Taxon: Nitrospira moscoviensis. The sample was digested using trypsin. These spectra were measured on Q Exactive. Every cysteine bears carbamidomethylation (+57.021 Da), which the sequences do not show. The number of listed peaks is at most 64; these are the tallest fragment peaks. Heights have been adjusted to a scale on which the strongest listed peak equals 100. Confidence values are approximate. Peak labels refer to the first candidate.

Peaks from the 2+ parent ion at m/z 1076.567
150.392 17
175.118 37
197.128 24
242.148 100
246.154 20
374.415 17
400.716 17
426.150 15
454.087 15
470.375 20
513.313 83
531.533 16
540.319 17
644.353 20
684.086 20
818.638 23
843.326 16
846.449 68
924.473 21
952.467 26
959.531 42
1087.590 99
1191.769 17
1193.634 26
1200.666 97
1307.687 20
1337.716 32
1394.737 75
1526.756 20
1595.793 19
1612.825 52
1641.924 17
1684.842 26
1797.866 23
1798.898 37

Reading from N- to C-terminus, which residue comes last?
Arginine (R)

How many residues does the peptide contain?
21 residues.

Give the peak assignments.
175.118: y1, 242.148: b3, 246.154: y2, 513.313: y5, 540.319: b6, 644.353: y6, 846.449: y8, 924.473: a10, 952.467: b10, 959.531: y9, 1087.590: y10, 1200.666: y11, 1337.716: y12, 1394.737: y13, 1595.793: y15-17, 1612.825: y15

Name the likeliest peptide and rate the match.
- AAVLNASMGHIQITTMPAVAR, probability 99%

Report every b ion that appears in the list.
b3, b6 and b10.

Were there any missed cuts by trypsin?
None were missed.

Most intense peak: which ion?
The m/z 242.148 peak is b3, meaning the first 3 residues (AAV), charge 1+.

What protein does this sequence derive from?
GYD family protein (NITMOv2_0430, A0A0K2G7B1), residues 67 to 87.